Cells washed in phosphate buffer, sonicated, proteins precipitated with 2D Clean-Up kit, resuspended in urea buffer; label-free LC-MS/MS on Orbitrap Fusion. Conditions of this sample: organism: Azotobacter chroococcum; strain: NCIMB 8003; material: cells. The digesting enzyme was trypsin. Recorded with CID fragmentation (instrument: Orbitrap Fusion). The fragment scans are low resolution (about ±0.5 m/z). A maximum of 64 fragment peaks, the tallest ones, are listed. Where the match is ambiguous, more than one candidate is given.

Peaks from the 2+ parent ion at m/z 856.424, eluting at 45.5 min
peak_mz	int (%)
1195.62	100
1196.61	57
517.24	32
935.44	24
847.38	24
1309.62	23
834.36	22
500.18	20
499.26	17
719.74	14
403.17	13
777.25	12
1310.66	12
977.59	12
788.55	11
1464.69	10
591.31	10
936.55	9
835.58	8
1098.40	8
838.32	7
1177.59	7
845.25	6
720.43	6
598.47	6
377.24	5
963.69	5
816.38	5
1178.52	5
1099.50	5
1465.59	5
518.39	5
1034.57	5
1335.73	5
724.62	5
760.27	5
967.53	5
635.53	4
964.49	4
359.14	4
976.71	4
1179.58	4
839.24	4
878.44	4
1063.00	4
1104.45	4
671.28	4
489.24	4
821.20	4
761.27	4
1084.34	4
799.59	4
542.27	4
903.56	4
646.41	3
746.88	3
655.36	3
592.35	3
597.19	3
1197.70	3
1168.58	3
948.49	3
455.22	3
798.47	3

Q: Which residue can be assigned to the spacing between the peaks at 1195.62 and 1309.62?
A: Spacing 114.00 -> asparagine (N), residue mass 114.04.

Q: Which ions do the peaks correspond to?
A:
* 377.24 = y3 +ETK
* 591.31 = y5 +TI
* 720.43 = y6 +E
* 834.36 = y7 +N
* 935.44 = y8 +T
* 1195.62 = y10 +PY
* 598.47 = y10^2
* 1309.62 = y11 +N
* 655.36 = y11^2
* 719.74 = y12^2 +K
* 403.17 = b3 +(-17.03)-QYK
* 517.24 = b4 +N
* 777.25 = b6 +PY
* 878.44 = b7 +T
* 1335.73 = b11
* 1464.69 = b12 +E
* 359.14 = y3-18
* 816.38 = y7-18
* 1177.59 = y10-18
* 499.26 = b4-18
* 500.18 = b4-17
* 597.19 = b5-17
* 760.27 = b6-17
* 1104.45 = b9-17
* 489.24 = a4
* 847.38 = precursor-18^2
* 518.39 = b4 isotope
* 592.35 = y5 isotope
* 936.55 = y8 isotope
* 1196.61 = y10 isotope
* 1310.66 = y11 isotope
* 1465.59 = b12 isotope

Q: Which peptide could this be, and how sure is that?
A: (-17.03)-QYKNPYTNETIETK (99%)

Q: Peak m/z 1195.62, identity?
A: The peak at m/z 1195.62 is assigned to y10, which represents the last 10 residues (PYTNETIETK), charge 1+.

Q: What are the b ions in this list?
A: b3, b4, b6, b7, b11 and b12.

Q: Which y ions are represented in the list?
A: y3, y5, y6, y7, y8, y10, y11 and y12.